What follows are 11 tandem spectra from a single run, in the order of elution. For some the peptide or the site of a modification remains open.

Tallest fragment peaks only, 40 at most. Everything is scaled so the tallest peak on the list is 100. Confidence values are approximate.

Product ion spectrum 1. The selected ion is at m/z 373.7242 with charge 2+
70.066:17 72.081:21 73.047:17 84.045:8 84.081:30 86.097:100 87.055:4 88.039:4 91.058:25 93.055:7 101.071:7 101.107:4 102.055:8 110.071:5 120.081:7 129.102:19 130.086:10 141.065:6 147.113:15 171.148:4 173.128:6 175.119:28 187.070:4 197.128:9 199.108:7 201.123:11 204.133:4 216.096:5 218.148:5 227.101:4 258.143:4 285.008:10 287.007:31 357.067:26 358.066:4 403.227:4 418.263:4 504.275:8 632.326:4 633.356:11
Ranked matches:
1. LSQSLAK [85%]
2. other [15%]
Precursor mass error: +0.6 ppm
Cleavages seen: 5 of 6
Residues whose order the peaks leave open: S4-L5
Peak labels: {"Imm-Q-17": 84.045, "Imm-K-17": 84.081, "Imm-L/I": 86.097, "Imm-Q": 101.071, "Imm-K": 101.107, "y(1)-18": 129.102, "y(1)-17": 130.086, "y(1)": 147.113, "a(2)": 173.128, "b(2)": 201.123, "y(2)": 218.148, "y(4)": 418.263, "y(6)": 633.356}

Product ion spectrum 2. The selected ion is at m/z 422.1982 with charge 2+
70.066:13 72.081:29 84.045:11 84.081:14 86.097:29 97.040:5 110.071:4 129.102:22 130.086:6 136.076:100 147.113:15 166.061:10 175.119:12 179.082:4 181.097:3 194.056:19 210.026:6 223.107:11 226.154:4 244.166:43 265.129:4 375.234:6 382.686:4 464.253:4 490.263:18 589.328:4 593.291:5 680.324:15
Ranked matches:
1. YSEGYPK [95%]
Precursor mass error: +1.0 ppm
Cleavages seen: 5 of 6
Residues whose order the peaks leave open: G4-Y5
Peak labels: {"Imm-P": 70.066, "Imm-E-18": 84.045, "Imm-K-17": 84.081, "y(1)-18": 129.102, "y(1)-17": 130.086, "Imm-Y": 136.076, "y(1)": 147.113, "a(2)": 223.107, "y(2)-18": 226.154, "y(2)": 244.166, "y(4)": 464.253, "y(5)": 593.291, "y(6)": 680.324}

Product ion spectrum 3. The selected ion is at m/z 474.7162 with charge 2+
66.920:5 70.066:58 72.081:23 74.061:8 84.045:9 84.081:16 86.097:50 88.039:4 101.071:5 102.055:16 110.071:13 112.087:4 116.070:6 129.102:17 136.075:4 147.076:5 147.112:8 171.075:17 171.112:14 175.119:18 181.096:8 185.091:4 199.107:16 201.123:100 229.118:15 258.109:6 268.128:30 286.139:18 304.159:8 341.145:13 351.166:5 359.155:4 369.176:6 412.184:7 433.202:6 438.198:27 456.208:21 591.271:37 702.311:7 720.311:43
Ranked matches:
1. DLESAEER [85%]
2. other [15%]
Precursor mass error: -1.9 ppm
Cleavages seen: 5 of 7
Residues whose order the peaks leave open: D1-L2, S4-A5
Peak labels: {"Imm-E-18": 84.045, "Imm-L/I": 86.097, "a(1)": 88.039, "Imm-E": 102.055, "Imm-R-17": 112.087, "y(1)": 175.119, "a(2)": 201.123, "b(2)": 229.118, "y(2)": 304.159, "y(3)": 433.202, "y(5)": 591.271, "y(6)-18": 702.311, "y(6)": 720.311}

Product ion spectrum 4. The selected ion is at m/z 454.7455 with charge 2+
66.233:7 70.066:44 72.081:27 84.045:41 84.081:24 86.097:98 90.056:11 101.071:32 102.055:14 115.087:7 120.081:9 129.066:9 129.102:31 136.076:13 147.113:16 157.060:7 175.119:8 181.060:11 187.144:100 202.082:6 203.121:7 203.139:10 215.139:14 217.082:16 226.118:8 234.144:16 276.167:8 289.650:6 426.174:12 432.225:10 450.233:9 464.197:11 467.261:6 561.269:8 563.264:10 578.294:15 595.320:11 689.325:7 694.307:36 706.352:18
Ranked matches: unassigned

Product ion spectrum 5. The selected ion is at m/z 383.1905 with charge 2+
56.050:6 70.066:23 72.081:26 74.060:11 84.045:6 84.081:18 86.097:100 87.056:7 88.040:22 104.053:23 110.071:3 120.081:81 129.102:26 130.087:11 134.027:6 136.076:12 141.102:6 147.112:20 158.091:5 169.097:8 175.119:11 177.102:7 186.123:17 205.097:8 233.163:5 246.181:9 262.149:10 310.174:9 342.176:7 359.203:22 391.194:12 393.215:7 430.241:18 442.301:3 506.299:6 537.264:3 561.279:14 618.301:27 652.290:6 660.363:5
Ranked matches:
1. FGMAPSR [98%]
Precursor mass error: +3.3 ppm
Cleavages seen: 6 of 6
Residues whose order the peaks leave open: none
Peak labels: {"Imm-P": 70.066, "Imm-M": 104.053, "Imm-F": 120.081, "int(AP-28)": 141.102, "y(1)-17": 158.091, "int(AP)": 169.097, "y(1)": 175.119, "a(2)": 177.102, "b(2)": 205.097, "y(2)": 262.149, "y(3)-17": 342.176, "y(3)": 359.203, "y(4)": 430.241, "y(5)": 561.279, "y(6)": 618.301}

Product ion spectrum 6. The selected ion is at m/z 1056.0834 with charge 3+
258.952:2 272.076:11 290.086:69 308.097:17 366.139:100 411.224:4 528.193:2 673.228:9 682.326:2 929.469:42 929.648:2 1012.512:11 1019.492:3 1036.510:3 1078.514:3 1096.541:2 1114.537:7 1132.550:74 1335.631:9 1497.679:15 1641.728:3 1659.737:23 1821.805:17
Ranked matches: unidentified

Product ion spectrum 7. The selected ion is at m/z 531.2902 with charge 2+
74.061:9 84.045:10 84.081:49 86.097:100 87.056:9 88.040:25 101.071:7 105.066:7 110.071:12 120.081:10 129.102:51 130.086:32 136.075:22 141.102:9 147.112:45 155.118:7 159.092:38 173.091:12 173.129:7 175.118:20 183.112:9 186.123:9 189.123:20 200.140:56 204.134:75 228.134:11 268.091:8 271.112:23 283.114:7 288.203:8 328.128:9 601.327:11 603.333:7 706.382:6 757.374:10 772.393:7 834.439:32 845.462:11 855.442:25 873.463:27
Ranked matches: unidentified

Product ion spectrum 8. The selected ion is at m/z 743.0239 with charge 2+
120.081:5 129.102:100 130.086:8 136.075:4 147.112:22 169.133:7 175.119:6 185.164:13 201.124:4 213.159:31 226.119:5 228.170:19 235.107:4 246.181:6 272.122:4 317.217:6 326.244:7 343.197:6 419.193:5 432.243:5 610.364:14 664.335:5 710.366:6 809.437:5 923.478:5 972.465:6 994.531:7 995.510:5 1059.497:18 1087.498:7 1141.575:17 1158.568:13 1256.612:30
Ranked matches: no confident match

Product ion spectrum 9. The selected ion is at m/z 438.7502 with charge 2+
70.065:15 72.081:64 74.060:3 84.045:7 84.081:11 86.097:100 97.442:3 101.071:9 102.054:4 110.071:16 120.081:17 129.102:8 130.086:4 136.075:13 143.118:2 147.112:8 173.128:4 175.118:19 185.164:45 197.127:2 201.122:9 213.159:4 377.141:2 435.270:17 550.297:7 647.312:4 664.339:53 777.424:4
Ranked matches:
1. VINDFLR [90%]
Precursor mass error: -0.7 ppm
Cleavages seen: 5 of 6
Residues whose order the peaks leave open: F5-L6
Peak labels: {"Imm-V": 72.081, "Imm-L/I": 86.097, "Imm-F": 120.081, "y(1)": 175.118, "a(2)": 185.164, "b(2)": 213.159, "int(NDF)": 377.141, "y(3)": 435.270, "y(4)": 550.297, "y(5)-17": 647.312, "y(5)": 664.339, "y(6)": 777.424}

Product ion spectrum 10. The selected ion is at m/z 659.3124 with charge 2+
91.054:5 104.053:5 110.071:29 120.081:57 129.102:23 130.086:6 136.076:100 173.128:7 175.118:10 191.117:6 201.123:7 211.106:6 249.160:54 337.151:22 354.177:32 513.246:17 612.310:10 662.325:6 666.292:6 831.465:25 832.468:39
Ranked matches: no confident match

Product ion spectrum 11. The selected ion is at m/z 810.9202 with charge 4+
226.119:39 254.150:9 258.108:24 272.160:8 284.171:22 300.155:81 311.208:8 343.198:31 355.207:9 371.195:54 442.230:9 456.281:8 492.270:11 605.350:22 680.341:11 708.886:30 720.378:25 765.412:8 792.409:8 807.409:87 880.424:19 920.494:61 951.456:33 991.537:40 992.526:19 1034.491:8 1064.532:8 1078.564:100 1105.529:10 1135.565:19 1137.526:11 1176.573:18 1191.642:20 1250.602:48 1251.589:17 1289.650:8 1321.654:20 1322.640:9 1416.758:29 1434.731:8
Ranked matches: none found

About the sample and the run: Peptides were produced with trypsin as the protease. Recorded on Q Exactive Plus.